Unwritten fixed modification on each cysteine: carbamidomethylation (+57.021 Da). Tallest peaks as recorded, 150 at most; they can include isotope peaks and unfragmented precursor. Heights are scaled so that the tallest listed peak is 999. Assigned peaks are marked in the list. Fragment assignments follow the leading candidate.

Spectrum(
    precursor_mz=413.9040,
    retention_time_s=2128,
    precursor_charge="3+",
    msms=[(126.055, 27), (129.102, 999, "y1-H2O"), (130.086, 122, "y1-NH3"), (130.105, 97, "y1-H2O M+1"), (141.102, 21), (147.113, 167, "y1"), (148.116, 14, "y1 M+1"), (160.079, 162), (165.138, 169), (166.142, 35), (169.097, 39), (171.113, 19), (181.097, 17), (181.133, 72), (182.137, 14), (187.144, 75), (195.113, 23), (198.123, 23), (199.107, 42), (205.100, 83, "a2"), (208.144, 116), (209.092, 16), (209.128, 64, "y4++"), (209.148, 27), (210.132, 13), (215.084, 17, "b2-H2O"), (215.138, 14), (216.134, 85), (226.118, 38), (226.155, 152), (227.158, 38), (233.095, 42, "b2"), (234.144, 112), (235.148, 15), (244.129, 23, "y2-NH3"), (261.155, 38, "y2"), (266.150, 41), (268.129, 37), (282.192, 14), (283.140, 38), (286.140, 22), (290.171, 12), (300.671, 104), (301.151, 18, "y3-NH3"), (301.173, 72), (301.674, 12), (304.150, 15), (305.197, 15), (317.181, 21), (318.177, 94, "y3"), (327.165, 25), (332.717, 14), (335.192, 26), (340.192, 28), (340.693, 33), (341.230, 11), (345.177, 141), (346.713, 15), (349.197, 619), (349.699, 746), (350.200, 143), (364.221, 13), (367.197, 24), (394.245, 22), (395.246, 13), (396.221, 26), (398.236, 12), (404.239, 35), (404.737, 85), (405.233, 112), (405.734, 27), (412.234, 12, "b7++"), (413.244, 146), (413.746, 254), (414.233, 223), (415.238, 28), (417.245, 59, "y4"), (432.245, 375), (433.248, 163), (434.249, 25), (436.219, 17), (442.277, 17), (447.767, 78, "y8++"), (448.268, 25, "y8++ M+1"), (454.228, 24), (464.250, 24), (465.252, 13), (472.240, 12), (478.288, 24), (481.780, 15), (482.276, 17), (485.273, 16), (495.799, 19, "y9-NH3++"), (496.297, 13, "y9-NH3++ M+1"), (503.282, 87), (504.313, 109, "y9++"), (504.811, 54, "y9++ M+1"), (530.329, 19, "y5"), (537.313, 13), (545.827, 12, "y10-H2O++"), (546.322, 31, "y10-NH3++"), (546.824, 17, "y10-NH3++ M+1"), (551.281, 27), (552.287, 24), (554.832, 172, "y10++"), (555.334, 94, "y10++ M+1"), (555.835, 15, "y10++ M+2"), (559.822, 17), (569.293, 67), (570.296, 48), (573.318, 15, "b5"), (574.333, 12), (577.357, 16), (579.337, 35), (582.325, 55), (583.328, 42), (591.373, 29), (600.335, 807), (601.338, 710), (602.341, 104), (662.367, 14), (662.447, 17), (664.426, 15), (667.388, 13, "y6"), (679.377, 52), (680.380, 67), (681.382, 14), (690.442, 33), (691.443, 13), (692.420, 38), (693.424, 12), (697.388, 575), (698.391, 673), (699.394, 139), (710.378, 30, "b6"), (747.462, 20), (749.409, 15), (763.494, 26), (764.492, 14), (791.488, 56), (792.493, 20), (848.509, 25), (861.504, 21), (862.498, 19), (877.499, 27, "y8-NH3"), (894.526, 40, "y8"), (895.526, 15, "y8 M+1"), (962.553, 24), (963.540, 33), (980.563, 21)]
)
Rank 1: MTIARHLVGNK
Posterior probability: 0.90
Bonds covered: 9 of 10
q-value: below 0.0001
Order taken from the database: A4-R5

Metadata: Digest: trypsin. Mass spectrometer: Orbitrap Exploris 480. Fragmentation method: HCD.